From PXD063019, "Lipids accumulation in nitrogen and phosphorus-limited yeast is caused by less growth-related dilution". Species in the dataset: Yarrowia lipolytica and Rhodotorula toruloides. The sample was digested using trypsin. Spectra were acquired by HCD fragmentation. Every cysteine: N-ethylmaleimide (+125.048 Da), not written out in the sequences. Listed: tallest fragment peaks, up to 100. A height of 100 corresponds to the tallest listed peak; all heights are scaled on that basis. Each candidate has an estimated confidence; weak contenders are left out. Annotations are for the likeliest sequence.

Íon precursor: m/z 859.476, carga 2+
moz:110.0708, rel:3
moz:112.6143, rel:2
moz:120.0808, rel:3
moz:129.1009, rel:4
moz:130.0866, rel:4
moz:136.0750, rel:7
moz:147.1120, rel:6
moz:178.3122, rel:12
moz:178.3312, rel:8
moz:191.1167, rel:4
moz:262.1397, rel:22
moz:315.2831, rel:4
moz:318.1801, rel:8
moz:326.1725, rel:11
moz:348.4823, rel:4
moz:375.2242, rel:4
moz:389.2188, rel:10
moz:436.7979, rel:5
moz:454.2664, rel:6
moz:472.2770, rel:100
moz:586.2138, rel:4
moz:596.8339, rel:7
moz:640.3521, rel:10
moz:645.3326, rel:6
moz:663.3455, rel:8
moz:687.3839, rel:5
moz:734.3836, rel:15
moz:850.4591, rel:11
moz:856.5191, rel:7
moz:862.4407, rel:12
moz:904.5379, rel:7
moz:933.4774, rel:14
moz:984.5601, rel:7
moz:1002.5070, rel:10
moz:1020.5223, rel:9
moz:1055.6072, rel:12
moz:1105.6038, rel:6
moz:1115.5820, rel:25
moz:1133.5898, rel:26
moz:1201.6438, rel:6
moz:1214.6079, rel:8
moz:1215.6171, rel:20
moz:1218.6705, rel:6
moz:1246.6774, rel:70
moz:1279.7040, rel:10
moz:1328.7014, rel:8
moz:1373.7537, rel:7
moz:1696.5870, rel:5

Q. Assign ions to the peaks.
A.
* 147.1120 = y1
* 262.1397 = y2
* 375.2242 = y3
* 472.2770 = y4
* 856.5191 = y8
* 984.5601 = y9
* 1055.6072 = y10
* 596.8339 = y11(2+)
* 1279.7040 = y12
* 640.3521 = y12(2+)
* 326.1725 = b3
* 663.3455 = b6
* 734.3836 = b7
* 862.4407 = b8
* 933.4774 = b9
* 1020.5223 = b10
* 1133.5898 = b11
* 1246.6774 = b12
* 129.1009 = y1-H2O
* 130.0866 = y1-NH3
* 454.2664 = y4-H2O
* 645.3326 = b6-H2O
* 1002.5070 = b10-H2O
* 1115.5820 = b11-H2O
* 1105.6038 = a11
* 110.0708 = imm. H

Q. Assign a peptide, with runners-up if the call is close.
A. (pyro)-QTLISHAQASLIPLDK
Certainty: 0.99

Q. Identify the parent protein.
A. Glutathione S-transferase (FGENESH: predicted gene_1.453, A0A0K3C7D6, Rhodotorula toruloides), residues 179 to 194.

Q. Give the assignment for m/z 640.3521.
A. You are looking at y12(2+) at m/z 640.3521, which corresponds to the last 12 residues (SHAQASLIPLDK), charge 2+.

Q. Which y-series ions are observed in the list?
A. y1, y2, y3, y4, y8, y9, y10, y11 and y12.